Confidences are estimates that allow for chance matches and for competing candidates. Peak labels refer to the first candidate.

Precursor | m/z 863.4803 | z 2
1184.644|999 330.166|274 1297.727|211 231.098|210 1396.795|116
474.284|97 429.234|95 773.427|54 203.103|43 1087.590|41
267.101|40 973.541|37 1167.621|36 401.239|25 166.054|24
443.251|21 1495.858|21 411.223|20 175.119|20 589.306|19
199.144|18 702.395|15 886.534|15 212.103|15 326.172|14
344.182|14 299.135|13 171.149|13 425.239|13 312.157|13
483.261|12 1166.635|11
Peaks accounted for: 171.149 int(VV-CO), 175.119 y1, 199.144 int(VV), 203.103 a2, 212.103 int(PN), 231.098 b2, 299.135 int(PNS), 312.157 b3-H2O, 330.166 b3, 401.239 a4, 411.223 b4-H2O, 429.234 b4, 474.284 y3, 589.306 y4, 702.395 y5, 773.427 y6, 973.541 y8, 1087.590 y9, 1166.635 y10-H2O, 1167.621 y10-NH3, 1184.644 y10, 1297.727 y11, 1396.795 y12, 1495.858 y13
Best match: TEVVLPNSLAIDWLR
Probability: 0.99
Lower-ranked matches: none
Modifications: none
Formula: C79H128N20O23
Monoisotopic mass: 1724.9461 Da
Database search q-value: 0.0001
Source protein: Nidogen-1 isoform X1 (LOC113497286, A0A7E5VWB2)
Location: 1475-1489
Neutral mass: 1724.946 Da

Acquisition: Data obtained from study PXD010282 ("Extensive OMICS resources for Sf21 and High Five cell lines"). Species in the dataset: Spodoptera frugiperda and Trichoplusia ni. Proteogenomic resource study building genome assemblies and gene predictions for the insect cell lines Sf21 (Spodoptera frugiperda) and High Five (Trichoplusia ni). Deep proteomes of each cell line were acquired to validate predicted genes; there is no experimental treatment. Conditions of this sample: strain: High Five; material: cells; extract: tryptic peptides, high pH reversed-phase prefractionated; method: MaxQuant Andromeda peak list, HCD FTMS. The sample was digested using trypsin. The peak lists were processed by MaxQuant, which moves fragments of known charge to their 1+ m/z.